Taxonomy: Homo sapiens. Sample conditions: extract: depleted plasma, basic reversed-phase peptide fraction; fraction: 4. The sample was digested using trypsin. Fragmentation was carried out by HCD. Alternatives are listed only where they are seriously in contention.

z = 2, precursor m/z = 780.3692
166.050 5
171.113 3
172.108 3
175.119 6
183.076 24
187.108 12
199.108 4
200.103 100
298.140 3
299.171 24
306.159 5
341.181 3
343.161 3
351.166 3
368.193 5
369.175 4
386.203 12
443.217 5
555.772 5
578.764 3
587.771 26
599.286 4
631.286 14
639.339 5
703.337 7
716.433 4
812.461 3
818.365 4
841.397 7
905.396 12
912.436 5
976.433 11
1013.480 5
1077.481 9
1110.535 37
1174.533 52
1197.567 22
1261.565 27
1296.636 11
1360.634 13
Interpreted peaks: 171.113 (PT-28 internal) | 172.108 (a2) | 175.119 (y1) | 183.076 (b2-17) | 187.108 (VS internal) | 199.108 (PT internal) | 200.103 (b2) | 299.171 (b3) | 306.159 (y2) | 368.193 (b4-18) | 369.175 (b4-17) | 386.203 (b4) | 443.217 (y3) | 555.772 (y10-64^2+) | 578.764 (y10-18^2+) | 587.771 (y10^2+) | 599.286 (y11-64^2+) | 631.286 (y11^2+) | 639.339 (y5-64) | 703.337 (y5) | 818.365 (y6) | 841.397 (y7-64) | 905.396 (y7) | 912.436 (y8-64) | 976.433 (y8) | 1013.480 (y9-64) | 1077.481 (y9) | 1110.535 (y10-64) | 1174.533 (y10) | 1197.567 (y11-64) | 1261.565 (y11) | 1296.636 (y12-64) | 1360.634 (y12)
Interpretation: AQVSPTASDM[Oxidation]LHMR, probability 99%
Elemental formula: C63H106N20O22S2
Error: +0.4 ppm